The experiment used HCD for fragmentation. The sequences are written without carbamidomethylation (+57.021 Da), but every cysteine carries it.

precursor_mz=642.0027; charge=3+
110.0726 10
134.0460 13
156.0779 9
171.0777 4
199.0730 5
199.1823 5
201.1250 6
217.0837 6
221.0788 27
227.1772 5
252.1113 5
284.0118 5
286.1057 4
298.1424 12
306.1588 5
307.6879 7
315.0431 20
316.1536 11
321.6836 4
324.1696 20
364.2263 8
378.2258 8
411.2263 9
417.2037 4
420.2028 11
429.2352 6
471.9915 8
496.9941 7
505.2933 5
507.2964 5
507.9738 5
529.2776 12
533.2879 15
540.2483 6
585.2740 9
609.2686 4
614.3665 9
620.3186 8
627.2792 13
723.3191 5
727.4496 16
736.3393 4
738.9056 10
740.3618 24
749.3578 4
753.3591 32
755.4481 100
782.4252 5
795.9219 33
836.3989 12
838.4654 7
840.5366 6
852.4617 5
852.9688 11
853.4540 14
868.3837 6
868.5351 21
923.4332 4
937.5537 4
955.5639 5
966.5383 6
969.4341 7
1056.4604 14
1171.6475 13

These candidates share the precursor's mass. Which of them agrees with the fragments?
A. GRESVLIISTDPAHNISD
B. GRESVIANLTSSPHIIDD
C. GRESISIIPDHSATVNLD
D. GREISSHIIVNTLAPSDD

Best fit: A
b and y ions with a match: 17 for A, 4 for B, 2 for C and 2 for D.

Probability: 99%
Peak assignments:
134.0460 y_1
221.0788 y_2
585.2740 y_5
753.3591 y_7
868.3837 y_8
969.4341 y_9
1056.4604 y_10
529.2776 b_5
321.6836 b_6++
755.4481 b_7
378.2258 b_7++
868.5351 b_8
955.5639 b_9
1171.6475 b_11
738.9056 b_14++
795.9219 b_15++
852.4617 b_16++
316.1536 y_3-H2O
736.3393 y_7-NH3
782.4252 y_15-H2O++
937.5537 b_9-H2O
727.4496 a_7
840.5366 a_8
199.0730 int ES-H2O
199.1823 int LI-CO
201.1250 int IS
217.0837 int ES
227.1772 int LI
252.1113 int HN
306.1588 int PAH
417.2037 int ISTD
420.2028 int PAHN
429.2352 int ESVL
533.2879 int PAHNI
620.3186 int PAHNIS
110.0726 imm H